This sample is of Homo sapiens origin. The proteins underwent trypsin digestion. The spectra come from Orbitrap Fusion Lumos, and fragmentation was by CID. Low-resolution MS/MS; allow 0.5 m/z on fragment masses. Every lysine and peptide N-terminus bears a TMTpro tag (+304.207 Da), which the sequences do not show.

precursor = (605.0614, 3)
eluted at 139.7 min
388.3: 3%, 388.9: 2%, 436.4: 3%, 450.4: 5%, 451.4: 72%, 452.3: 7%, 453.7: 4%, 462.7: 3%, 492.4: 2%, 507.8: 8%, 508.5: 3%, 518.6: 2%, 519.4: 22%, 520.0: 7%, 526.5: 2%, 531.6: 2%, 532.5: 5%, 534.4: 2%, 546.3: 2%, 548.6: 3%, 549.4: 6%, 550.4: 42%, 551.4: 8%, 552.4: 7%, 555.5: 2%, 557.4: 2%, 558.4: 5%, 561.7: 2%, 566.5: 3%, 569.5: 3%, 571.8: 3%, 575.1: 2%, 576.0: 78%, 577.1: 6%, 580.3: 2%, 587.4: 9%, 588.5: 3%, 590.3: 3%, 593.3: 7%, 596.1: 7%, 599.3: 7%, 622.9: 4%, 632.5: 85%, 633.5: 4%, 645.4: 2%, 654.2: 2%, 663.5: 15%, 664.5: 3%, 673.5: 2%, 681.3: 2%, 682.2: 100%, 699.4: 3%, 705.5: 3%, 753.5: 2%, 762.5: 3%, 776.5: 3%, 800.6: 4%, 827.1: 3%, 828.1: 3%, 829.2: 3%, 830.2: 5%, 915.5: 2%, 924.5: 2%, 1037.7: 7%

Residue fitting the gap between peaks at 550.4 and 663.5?
They sit 113.1 apart, and that matches leucine or isoleucine (L/I) (residue mass 113.1).

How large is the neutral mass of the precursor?
(m/z − 1.00728) × 3 = 1812.162 Da.

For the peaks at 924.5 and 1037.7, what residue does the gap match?
The difference is 113.2, which corresponds to leucine or isoleucine (L/I), residue mass 113.1.

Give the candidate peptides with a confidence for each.
LLETYLILVK, near certain, 99%

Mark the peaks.
- y1, 451.4
- y2, 550.4
- y3, 663.5
- b2, 531.6
- b5, 924.5
- b6, 1037.7
- b6²⁺, 519.4
- b7²⁺, 576.0
- b9²⁺, 682.2
- b8²⁺ or a3, 632.5
- y1 13C, 452.3
- y2 13C, 551.4
- y3 13C, 664.5

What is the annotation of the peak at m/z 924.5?
The peak at m/z 924.5 is b5: the first 5 residues (LLETY), charge 1+.